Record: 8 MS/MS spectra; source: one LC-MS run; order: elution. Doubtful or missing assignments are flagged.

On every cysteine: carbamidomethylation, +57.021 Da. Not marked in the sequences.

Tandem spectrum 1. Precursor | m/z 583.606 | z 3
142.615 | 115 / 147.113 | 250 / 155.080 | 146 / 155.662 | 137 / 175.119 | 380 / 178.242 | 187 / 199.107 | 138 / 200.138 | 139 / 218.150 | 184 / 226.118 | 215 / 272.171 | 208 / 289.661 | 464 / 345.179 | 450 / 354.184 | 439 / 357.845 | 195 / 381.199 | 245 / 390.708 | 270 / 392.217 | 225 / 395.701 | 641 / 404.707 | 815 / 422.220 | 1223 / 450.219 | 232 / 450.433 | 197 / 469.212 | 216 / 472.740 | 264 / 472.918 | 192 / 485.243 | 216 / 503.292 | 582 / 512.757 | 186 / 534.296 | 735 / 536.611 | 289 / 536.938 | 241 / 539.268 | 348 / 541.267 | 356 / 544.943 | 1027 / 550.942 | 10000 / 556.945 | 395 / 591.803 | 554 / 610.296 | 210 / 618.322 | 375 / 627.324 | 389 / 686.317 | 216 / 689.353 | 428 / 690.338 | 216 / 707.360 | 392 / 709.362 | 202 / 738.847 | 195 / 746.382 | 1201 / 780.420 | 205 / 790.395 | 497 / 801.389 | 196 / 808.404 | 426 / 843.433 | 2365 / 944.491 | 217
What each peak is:
550.942 → p-H3PO4+++
843.433 → y8
422.220 → y8++
746.382 → y7
404.707 → b7-H3PO4++
503.292 → y4
289.661 → b5-H3PO4++
345.179 → y6++
354.184 → b6-H3PO4++
689.353 → y6
808.404 → b7-H3PO4
707.360 → b6-H3PO4
175.119 → y1
618.322 → y5
472.740 → y9++
381.199 → b3
450.219 → b4-H3PO4
944.491 → y9
226.118 → int(PGA)
155.080 → int(PG)
199.107 → int(TP)
Top candidate: RSHS(+79.97)KETPGADTQVR
P(correct): 95%
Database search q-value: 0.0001; Source protein: Voltage-dependent N-type calcium channel subunit alpha-1B (Cacna1b, O55017)

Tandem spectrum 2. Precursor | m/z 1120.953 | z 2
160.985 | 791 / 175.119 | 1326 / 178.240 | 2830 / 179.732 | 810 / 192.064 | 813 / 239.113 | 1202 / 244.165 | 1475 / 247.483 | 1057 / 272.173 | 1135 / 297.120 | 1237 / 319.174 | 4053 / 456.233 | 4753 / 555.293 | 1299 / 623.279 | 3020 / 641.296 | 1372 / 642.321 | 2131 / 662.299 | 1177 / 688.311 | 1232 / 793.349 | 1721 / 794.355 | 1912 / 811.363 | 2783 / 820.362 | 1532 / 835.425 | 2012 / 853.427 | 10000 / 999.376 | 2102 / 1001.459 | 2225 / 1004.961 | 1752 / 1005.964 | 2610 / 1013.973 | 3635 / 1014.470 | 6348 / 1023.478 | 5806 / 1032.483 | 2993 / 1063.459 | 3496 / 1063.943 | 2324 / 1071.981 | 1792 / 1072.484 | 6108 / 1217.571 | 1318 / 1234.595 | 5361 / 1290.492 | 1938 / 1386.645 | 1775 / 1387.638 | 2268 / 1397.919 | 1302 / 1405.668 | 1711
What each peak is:
853.427 → y8
1014.470 → y19-H3PO4++
1234.595 → y12-H3PO4
456.233 → y4
319.174 → y3
1063.459 → y19++
623.279 → b6-H2O
811.363 → b8-H3PO4
642.321 → y6
835.425 → y8-H2O
1290.492 → b12-H3PO4
1071.981 → p-H3PO4++
820.362 → y15-H3PO4++
641.296 → b6
175.119 → y1
555.293 → y5
239.113 → int(TH)
Top candidate: DSLSTHTS(+79.97)PSQS(+79.97)PNSVHGSR
P(correct): 50%
Alternatives: DSLSTHT(+79.97)SPSQS(+79.97)PNSVHGSR (confidence 35%); DSLSTHTS(+79.97)PS(+79.97)QSPNSVHGSR (confidence 5%)
Source protein: Rabenosyn-5 (Rbsn, Q80Y56)

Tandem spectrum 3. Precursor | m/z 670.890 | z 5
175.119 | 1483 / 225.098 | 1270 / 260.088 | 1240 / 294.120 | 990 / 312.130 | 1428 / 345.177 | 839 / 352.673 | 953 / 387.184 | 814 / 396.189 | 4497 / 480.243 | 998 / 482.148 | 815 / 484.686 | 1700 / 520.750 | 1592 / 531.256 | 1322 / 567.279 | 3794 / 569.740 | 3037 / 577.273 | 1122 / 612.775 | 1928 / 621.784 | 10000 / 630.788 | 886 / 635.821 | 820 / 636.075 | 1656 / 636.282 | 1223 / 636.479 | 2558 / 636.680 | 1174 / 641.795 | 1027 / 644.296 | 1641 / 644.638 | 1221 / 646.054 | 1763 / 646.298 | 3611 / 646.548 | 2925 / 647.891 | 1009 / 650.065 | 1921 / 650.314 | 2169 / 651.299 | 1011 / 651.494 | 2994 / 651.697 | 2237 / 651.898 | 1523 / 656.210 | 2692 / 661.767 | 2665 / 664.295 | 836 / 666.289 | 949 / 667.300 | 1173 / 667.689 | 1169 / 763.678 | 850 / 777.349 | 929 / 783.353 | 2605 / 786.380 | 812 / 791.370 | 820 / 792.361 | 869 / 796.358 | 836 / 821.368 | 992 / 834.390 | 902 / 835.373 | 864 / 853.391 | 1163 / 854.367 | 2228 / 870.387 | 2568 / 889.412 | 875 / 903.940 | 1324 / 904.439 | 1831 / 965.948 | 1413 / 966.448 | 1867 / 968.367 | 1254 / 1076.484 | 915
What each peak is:
396.189 → y7++
567.279 → y5
651.494 → p-H3PO4^5 13C
656.210 → b6-H3PO4
636.479 → y27^5 13C2
651.697 → p-H3PO4^5 13C2
966.448 → y17++ 13C
636.075 → y27^5
644.296 → y17+++
651.898 → p-H3PO4^5 13C3
312.130 → b3
965.948 → y17++
636.282 → y27^5 13C
636.680 → y27^5 13C3
853.391 → y15++
651.299 → p-H3PO4^5
480.243 → y4
294.120 → b3-H2O
352.673 → y6++
791.370 → y7
387.184 → y7-H2O++
Top candidate: SSHCDS(+79.97)PPRSQTPQDTNRAEIDSHSFGEK
P(correct): 60%
Alternatives: SSHCDSPPRSQT(+79.97)PQDTNRAEIDSHSFGEK (confidence 10%); S(+79.97)SHCDSPPRSQTPQDTNRAEIDSHSFGEK (confidence 10%)

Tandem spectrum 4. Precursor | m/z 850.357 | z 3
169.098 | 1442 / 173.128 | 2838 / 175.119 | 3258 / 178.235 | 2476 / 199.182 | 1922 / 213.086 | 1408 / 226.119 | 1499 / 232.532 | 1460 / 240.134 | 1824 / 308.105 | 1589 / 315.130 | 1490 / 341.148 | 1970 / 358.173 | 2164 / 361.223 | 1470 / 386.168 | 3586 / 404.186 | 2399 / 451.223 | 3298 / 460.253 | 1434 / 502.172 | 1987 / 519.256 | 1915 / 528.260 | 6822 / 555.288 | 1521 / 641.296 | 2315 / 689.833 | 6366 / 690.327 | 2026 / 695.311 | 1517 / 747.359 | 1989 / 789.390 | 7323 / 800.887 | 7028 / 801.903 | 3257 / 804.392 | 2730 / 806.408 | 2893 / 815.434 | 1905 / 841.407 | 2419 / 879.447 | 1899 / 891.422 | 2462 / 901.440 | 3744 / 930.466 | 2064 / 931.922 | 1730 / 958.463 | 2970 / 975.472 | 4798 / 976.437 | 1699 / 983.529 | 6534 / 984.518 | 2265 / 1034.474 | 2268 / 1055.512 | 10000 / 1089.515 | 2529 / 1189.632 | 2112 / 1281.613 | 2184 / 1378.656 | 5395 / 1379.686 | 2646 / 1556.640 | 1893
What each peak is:
1055.512 → y11
528.260 → y11++
689.833 → y14++
1378.656 → y14
901.440 → y9
386.168 → b5-H2O
451.223 → y9++
175.119 → y1
958.463 → y10
804.392 → y8
641.296 → y13++
1281.613 → y13
747.359 → y7
341.148 → int(PGGE)
519.256 → y11-H2O++
240.134 → int(APA)
315.130 → b4-H2O
361.223 → y3
Top candidate: SSGTAPAPAS(+79.97)PS(+79.97)PPEPGPGGEAESVR
P(correct): 35%
Alternatives: SS(+79.97)GTAPAPAS(+79.97)PSPPEPGPGGEAESVR (confidence 15%); SSGT(+79.97)APAPAS(+79.97)PSPPEPGPGGEAESVR (confidence 15%); S(+79.97)SGTAPAPAS(+79.97)PSPPEPGPGGEAESVR (confidence 10%)

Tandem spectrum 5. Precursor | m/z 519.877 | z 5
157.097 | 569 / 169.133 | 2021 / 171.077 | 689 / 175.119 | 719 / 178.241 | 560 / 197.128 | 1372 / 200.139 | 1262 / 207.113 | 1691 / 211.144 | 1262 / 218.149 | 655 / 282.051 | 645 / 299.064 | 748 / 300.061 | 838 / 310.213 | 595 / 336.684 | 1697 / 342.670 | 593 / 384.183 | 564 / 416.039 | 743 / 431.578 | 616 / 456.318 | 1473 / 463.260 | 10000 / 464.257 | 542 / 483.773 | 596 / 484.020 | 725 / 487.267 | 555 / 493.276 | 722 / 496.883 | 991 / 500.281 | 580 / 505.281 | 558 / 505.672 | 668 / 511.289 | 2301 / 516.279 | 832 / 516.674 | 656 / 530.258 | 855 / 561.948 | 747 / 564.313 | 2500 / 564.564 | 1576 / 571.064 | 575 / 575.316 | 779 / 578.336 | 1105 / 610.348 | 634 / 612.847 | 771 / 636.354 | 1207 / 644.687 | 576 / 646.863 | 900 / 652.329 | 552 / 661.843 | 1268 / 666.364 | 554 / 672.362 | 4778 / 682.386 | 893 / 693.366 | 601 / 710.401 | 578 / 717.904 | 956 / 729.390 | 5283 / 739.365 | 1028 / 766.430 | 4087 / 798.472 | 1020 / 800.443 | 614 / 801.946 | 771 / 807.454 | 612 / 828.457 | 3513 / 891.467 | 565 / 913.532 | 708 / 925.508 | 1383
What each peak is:
672.362 → y6
766.430 → y14++
511.289 → y14+++
336.684 → y6++
200.139 → b2
578.336 → y10++
717.904 → y13++
646.863 → y11++
682.386 → y12++
516.279 → p-H2O^5
801.946 → y15++
493.276 → int(HLEI)
913.532 → y8
505.672 → y23^5
218.149 → y2
431.578 → y11+++
800.443 → y7
483.773 → b10-H3PO4++
500.281 → p-H3PO4^5
644.687 → y18+++
652.329 → b13++
Top candidate: AKTS(+79.97)PVKSNAPAAHLEIKPDELAK
P(correct): 70%
Alternatives: AKTSPVKS(+79.97)NAPAAHLEIKPDELAK (confidence 15%); AKT(+79.97)SPVKSNAPAAHLEIKPDELAK (confidence 15%)
Source protein: SPATS2-like protein (Spats2l, Q91WJ7)

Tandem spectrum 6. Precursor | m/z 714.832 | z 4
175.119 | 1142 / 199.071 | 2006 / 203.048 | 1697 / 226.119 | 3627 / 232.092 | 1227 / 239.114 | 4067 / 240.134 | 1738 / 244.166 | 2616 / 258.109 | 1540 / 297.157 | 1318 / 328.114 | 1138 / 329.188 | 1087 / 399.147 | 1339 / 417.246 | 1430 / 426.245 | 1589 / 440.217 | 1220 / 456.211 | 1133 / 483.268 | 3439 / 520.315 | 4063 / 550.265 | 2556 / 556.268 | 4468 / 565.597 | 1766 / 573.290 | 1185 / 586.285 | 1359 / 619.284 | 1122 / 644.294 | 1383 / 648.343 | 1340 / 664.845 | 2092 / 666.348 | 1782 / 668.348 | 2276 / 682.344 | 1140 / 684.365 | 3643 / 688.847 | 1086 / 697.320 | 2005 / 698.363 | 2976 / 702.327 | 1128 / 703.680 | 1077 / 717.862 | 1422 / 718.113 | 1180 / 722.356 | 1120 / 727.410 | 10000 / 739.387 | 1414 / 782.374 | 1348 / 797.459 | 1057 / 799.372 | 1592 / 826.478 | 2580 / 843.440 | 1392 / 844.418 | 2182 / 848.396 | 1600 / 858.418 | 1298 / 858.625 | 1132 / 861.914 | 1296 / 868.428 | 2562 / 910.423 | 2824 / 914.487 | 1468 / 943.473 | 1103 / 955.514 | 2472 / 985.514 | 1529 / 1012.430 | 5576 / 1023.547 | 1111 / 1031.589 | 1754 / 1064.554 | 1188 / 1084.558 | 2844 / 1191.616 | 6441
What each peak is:
483.268 → y5
868.428 → y9
668.348 → y7
799.372 → b14-H3PO4++
426.245 → y4
739.387 → y8
644.294 → b11++
1064.554 → y11
175.119 → y1
722.356 → y8-NH3
329.188 → y3
Top candidate: ELHYGREESGEQLS(+79.97)PPVEAGQGPPGR
P(correct): 80%
Alternatives: ELHYGREES(+79.97)GEQLSPPVEAGQGPPGR (confidence 5%)
Source protein: Zinc finger and BTB domain containing 16 (Zbtb16, Q3UQ17)

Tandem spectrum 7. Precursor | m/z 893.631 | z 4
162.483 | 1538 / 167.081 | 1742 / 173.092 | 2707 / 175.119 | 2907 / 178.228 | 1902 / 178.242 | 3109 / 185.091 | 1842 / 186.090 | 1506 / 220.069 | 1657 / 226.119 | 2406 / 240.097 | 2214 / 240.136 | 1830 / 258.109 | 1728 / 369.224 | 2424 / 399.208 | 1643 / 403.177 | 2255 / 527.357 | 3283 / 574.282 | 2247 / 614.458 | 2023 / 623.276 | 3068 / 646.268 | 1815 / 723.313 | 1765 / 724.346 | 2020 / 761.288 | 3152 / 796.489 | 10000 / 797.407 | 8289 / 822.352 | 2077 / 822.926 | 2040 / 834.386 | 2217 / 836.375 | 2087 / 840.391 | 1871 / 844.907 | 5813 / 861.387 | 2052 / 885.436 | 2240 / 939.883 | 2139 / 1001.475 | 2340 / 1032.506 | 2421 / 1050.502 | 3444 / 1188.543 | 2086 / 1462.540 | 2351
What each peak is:
797.407 → y6
761.288 → b6
623.276 → y10++
175.119 → y1
403.177 → b3
574.282 → y10-H3PO4++
646.268 → b5
399.208 → y6++
Top candidate: RMDNEDKQETQS(+79.97)PTMSPLASPPSS(+79.97)PPHYQR
P(correct): 15%
Alternatives: RMDNEDKQETQSPTMSPLAS(+79.97)PPSS(+79.97)PPHYQR (confidence 15%); RMDNEDKQETQSPTMS(+79.97)PLASPPSS(+79.97)PPHYQR (confidence 15%)

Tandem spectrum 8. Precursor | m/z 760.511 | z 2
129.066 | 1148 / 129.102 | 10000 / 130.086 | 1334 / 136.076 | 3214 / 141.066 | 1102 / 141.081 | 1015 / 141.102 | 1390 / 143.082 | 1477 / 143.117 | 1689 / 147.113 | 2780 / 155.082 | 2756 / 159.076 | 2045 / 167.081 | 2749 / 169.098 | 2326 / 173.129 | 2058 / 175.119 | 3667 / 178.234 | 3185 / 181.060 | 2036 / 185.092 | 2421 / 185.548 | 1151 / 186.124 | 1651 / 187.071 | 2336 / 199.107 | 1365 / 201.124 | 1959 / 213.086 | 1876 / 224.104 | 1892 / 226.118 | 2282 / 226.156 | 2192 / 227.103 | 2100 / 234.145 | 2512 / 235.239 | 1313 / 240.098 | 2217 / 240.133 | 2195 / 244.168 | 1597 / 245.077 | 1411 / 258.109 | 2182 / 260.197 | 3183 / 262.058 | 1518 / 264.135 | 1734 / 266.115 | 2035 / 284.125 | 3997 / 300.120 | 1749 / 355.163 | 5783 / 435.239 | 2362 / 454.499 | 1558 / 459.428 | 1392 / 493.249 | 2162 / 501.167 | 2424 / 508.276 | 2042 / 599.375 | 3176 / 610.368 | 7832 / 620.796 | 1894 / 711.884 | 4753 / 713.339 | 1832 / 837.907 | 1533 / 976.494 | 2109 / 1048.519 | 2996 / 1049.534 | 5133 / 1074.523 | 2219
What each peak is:
175.119 → y1
226.156 → b2
Top candidate: KPAKPLLSKIRLR
P(correct): 60%

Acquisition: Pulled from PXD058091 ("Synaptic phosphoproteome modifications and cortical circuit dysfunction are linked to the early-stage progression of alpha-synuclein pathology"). The sample was obtained from Mus musculus. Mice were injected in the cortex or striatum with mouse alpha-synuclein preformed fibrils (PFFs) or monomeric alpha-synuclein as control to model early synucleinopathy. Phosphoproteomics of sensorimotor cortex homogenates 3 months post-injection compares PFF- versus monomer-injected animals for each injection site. Sample conditions: strain: C57; material: sensorimotor cortex homogenate; treatment: monomeric alpha-synuclein (control); time: 3 months post-injection; extract: phosphopeptide enrichment (PolyMAC). The digesting enzyme was trypsin. Instrument and fragmentation method: Orbitrap Fusion Lumos, HCD.